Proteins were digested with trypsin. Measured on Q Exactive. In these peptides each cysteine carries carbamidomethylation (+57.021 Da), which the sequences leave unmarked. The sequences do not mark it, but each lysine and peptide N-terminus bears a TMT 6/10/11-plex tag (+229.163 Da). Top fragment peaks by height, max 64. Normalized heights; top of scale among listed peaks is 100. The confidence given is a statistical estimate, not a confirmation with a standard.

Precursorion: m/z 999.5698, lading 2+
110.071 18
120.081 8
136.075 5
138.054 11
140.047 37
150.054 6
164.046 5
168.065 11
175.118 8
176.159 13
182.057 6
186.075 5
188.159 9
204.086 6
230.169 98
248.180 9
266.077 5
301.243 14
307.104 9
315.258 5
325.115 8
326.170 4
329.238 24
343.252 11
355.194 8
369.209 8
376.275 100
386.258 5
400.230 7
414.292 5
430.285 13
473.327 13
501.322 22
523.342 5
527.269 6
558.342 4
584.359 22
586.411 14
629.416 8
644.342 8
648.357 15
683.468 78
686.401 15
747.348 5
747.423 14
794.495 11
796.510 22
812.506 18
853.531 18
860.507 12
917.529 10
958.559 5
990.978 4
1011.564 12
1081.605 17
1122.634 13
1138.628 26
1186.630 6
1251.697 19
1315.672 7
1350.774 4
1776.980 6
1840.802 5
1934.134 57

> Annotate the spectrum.
230.17 tag ion, 301.24 a1, 329.24 b1, 376.28 y1, 430.29 b2, 473.33 a3, 501.32 b3, 584.36 b4-CH4SO, 586.41 y3, 648.36 b4, 683.47 y4, 747.42 b5, 794.50 y5-H2O, 796.51 b6-CH4SO, 812.51 y5, 853.53 b7-CH4SO, 860.51 b6, 917.53 b7, 1081.61 y8, 1122.63 b10-CH4SO, 1138.63 y9, 1186.63 b10, 1315.67 b11, 1350.77 y11

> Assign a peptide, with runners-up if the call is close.
VTAM[+15.9949]VLGPGDEPPIK [firm]

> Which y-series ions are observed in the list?
y1, y3, y4, y5, y8, y9 and y11.

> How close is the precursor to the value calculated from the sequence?
The theoretical m/z is 999.5709, which gives an error of -1.1 ppm.

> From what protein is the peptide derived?
C2 domain-containing protein (NEMVEDRAFT_v1g98802, A7RZG6), residues 124 to 138.

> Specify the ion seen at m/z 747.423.
The ion at m/z 747.423 is b5, corresponding to the first 5 residues (VTAMV), charge 1+.